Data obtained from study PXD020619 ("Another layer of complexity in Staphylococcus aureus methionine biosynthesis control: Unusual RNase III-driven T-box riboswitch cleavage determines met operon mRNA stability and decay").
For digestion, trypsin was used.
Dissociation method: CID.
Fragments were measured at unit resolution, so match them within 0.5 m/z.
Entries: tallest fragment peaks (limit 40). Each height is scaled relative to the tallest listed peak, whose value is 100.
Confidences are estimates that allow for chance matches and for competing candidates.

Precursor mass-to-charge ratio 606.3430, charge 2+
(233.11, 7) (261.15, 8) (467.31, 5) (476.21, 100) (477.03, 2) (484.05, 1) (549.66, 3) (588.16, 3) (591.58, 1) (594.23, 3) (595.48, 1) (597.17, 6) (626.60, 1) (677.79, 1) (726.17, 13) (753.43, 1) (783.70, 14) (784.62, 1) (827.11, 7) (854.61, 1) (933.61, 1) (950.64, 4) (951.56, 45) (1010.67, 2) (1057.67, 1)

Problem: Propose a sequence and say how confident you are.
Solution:
1. IFPTEDALGIK[+8.0142] [99%]

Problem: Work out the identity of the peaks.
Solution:
y9	951.56
y9^2	476.21
y10^2 +F	549.66
b2 +IF	261.15
b5 +PTE	588.16
y9-H2O^2	467.31
a2	233.11

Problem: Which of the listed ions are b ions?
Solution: b2 and b5.

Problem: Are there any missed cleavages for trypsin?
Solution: Missed sites: 0.